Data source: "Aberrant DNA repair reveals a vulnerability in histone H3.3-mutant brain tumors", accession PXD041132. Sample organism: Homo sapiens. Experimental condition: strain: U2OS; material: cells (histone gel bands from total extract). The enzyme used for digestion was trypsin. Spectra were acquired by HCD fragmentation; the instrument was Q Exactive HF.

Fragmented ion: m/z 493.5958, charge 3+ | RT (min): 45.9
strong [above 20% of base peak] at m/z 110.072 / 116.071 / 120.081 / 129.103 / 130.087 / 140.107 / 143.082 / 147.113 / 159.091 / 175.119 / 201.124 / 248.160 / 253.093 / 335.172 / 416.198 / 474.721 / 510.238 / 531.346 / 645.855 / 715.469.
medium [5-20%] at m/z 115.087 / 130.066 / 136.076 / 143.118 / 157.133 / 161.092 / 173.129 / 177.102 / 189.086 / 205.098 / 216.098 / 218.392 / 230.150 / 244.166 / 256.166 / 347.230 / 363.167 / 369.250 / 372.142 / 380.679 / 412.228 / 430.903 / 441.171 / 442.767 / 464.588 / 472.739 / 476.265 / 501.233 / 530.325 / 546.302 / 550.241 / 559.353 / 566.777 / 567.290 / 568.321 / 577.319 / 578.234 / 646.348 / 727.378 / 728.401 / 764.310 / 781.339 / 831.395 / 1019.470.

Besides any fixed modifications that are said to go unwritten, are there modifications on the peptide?
Yes: propionylation on K7.

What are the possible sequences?
STHDHWK[+56.0262]ALVTK
Certainty: very likely, 90%

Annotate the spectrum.
147.113 y1+
248.160 y2+
347.230 y3+
531.346 y5+
715.469 y6+
577.319 y9++
645.855 y10++
430.903 y10+++
464.588 y11+++
189.086 b2+
441.171 b4+
578.234 b5+
764.310 b6+
474.721 b7++
1019.470 b8+
510.238 b8++
566.777 b9++
129.103 y1-H2O+
130.087 y1-NH3+
230.150 y2-H2O+
116.071 y2-NH3++
442.767 y7-NH3++
568.321 y9-H2O++
501.233 b8-H2O++
161.092 a2+
173.129 internal-VT-CO
201.124 internal-VT
253.093 internal-HD
256.166 internal-K[+56.0262]A
369.250 internal-K[+56.0262]AL
110.072 imm. H
159.091 imm. W